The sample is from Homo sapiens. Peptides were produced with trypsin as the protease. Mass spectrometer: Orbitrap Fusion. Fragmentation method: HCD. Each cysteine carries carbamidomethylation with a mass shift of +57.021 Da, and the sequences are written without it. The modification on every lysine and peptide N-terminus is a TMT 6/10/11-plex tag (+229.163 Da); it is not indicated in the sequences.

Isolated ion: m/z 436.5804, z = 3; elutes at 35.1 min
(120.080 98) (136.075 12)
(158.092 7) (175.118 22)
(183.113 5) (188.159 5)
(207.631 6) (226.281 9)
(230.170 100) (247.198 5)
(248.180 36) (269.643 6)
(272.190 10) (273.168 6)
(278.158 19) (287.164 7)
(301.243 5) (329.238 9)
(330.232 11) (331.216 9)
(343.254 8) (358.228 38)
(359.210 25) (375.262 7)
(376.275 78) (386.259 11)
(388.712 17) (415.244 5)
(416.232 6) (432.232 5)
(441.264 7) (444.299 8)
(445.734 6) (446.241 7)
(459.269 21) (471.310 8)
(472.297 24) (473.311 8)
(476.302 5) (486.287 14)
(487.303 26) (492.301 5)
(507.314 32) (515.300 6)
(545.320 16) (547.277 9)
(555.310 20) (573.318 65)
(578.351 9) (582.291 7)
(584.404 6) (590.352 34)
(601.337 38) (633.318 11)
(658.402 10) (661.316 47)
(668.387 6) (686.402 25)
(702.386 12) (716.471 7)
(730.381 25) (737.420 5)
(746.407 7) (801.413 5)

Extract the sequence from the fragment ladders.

With a charge of 3+, the precursor at m/z 436.5804 amounts to 1306.719 Da as a neutral molecule.

y series from the C-terminal end, starting value H2O + H+ (19.018):
y1 376.275: +357.257 = K(+229.16)
y2 507.314: +131.039 = M
y3 578.351: +71.037 = A
MH+ - last y ion: 729.38 = a gap (residues unknown)

With a proton (1.007) as the starting point, the b ladder from the N-terminus reads:
b1 359.210: +358.203 = E with the terminal +229.16
b2 472.297: +113.087 = L/I
b3 601.337: +129.040 = E
b4 730.381: +129.044 = E
b5 801.413: +71.032 = A
Beyond the last b ion, up to the whole peptide (MH+, less water): 488.30 = a mass that would fit K(+229.16) + M

The matching sequence is EIEEAMK, which has a calculated mass of 1306.721 Da. The ladders do not distinguish L from I.

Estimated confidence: 0.98
Annotated peaks: 376.275 (y1), 507.314 (y2), 578.351 (y3), 359.210 (b1), 472.297 (b2), 601.337 (b3), 730.381 (b4), 801.413 (b5), 331.216 (a1), 444.299 (a2), 702.386 (a4), 230.170 (whole tag)